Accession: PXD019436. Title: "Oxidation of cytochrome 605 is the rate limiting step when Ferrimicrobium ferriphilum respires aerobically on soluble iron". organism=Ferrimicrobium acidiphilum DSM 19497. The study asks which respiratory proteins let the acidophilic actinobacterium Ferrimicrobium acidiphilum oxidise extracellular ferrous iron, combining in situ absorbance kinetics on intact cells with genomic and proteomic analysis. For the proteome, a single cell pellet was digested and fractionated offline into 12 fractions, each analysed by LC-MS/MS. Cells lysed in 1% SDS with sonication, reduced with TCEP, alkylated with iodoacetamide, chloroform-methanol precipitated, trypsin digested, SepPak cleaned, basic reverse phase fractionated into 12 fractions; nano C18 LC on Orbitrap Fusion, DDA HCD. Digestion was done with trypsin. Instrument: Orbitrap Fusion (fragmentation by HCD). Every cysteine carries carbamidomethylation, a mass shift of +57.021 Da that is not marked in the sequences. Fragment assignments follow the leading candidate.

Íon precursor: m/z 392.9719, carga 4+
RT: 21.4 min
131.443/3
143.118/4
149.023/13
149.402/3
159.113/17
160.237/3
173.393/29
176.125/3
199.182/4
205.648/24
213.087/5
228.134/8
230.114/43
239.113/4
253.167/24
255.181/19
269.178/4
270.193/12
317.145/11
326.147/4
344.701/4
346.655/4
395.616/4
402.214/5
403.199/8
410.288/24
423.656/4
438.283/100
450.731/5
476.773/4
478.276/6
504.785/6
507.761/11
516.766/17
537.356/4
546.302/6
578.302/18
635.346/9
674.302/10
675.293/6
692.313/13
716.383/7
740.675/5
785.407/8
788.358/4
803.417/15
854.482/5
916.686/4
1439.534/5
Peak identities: 213.087 y2-NH3; 228.134 internal AVG; 230.114 y2; 239.113 internal HT; 253.167 b2-NH3; 269.178 b5 2+; 270.193 b2; 317.145 y3; 326.147 internal THS; 346.655 y6 2+; 403.199 y7 2+; 410.288 a4; 438.283 b4; 507.761 y10-H2O 2+; 516.766 y10 2+; 537.356 b5; 674.302 y6-H2O; 675.293 y6-NH3; 692.313 y6
Candidates, best first:
* LRPAVGGIIHTHSPN - very high, 99%
Modified residues: none
Calculated mass: 1567.8583 Da
Intensity explained: 56%
Bond coverage: 7 of 14
Protein match: L-ribulose-5-phosphate 4-epimerase UlaF (ulaF, A0A0D8FSC0)
Protein's organism: Ferrimicrobium acidiphilum
Precursor neutral mass: 1567.858 Da